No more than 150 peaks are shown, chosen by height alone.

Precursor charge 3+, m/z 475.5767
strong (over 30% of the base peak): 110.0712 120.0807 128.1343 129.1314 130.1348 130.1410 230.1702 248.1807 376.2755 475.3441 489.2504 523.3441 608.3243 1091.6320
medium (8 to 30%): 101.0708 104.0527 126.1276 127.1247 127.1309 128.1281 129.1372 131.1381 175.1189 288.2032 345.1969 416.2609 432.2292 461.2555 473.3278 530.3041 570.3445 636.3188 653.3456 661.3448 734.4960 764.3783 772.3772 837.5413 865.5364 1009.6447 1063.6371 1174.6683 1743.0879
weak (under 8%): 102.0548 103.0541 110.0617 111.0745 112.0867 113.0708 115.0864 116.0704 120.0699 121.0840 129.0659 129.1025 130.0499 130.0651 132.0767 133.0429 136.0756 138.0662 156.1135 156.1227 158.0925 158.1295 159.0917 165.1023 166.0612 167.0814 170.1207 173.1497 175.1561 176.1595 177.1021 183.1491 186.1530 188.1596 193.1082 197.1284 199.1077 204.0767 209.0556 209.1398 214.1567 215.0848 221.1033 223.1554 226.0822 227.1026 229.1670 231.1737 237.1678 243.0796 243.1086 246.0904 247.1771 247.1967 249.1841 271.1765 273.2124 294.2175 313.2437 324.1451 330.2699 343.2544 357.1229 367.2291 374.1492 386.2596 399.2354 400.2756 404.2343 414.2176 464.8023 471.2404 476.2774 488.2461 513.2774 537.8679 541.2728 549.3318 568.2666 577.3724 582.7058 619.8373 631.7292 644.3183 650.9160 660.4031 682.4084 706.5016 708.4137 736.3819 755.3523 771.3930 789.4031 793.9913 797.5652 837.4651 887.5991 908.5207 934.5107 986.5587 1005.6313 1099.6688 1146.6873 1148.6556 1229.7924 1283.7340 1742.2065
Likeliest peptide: [+229.1629]-DSGFQMNQLR - very high, 99%
Elemental formula: C57[13C]4H98N17[15N]O19S | Bond coverage: 9 of 9 | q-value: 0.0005 | Species: Homo sapiens | Observed mass: 1423.708 Da
What each peak is: 101.0708 = imm(Q), 104.0527 = imm(M), 112.0867 = imm(R-NH3), 120.0807 = imm(F), 121.0840 = imm(F) iso1, 126.1276 = tag reporter, 127.1247 = tag reporter, 127.1309 = tag reporter, 128.1281 = tag reporter, 128.1343 = tag reporter, 129.1314 = tag reporter, 129.1372 = tag reporter, 130.1348 = tag reporter, 130.1410 = tag reporter, 131.1381 = tag reporter, 158.0925 = y1-NH3, 175.1189 = y1, 230.1702 = whole tag, 231.1737 = whole tag iso1, 243.1086 = internal NQ, 246.0904 = internal MN, 271.1765 = y2-NH3, 288.2032 = y2, 345.1969 = b1, 374.1492 = internal QMN, 399.2354 = y3-NH3, 404.2343 = a2, 414.2176 = b2-H2O, 416.2609 = y3, 432.2292 = b2, 461.2555 = a3, 471.2404 = b3-H2O, 489.2504 = b3, 513.2774 = y4-NH3, 530.3041 = y4, 608.3243 = a4, 636.3188 = b4, 644.3183 = y5-NH3, 661.3448 = y5, 736.3819 = a5, 764.3783 = b5, 772.3772 = y6-NH3, 789.4031 = y6

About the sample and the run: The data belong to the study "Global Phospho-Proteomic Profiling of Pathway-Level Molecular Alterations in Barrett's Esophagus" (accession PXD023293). Origin (species): Homo sapiens. Sample conditions: material: esophageal biopsy; multiplexed: Barrett's esophagus, paired adjacent normal and non-Barrett's control biopsies. Digestion enzyme: trypsin. The instrument in this experiment was Q Exactive HF-X. Peaks come from MaxQuant's processed lists, in which most multiply charged fragments are given as 1+.